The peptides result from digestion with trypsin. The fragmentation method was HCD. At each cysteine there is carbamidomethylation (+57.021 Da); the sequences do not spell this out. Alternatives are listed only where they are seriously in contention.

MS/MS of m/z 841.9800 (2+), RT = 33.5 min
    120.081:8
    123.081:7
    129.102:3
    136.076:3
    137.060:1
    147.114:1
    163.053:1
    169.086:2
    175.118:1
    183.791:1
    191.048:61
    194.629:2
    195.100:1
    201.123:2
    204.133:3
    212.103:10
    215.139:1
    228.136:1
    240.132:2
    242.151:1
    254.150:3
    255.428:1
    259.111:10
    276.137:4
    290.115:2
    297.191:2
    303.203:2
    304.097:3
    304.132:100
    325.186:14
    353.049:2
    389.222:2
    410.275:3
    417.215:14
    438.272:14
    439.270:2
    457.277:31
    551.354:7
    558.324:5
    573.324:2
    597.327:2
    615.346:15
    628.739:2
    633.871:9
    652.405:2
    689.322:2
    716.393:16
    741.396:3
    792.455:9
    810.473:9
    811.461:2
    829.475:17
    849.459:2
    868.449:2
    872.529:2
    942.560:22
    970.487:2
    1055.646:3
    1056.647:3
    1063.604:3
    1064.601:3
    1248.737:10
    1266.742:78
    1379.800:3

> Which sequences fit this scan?
(carb)-M(ox)LLPNILLTGTPGVGK
ID confidence: 0.99

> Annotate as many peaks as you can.
y1 at 147.114, y2 at 204.133, y3 at 303.203, y5 at 457.277, y6 at 558.324, y7 at 615.346, y8 at 716.393, y9 at 829.475, y10 at 942.560, y11 at 1055.646, y13 at 1266.742, y13++ at 633.871, b1 at 191.048, b2 at 304.132, b3 at 417.215, b6 at 741.396, y1-H2O at 129.102, y9-H2O at 811.461, y13-H2O at 1248.737, b2-CH4SO at 240.132, a1 at 163.053, a2 at 276.137, a3 at 389.222, int PN at 212.103, int LT at 215.139, int NI at 228.136, int PGV at 254.150, int LPN at 325.186, int LLPN at 438.272, int PNILL at 551.354, int PNILLT at 652.405, y11 isotope at 1056.647

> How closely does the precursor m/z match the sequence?
Expected m/z 841.9791; deviation +1.1 ppm.

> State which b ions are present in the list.
b1, b2, b3 and b6.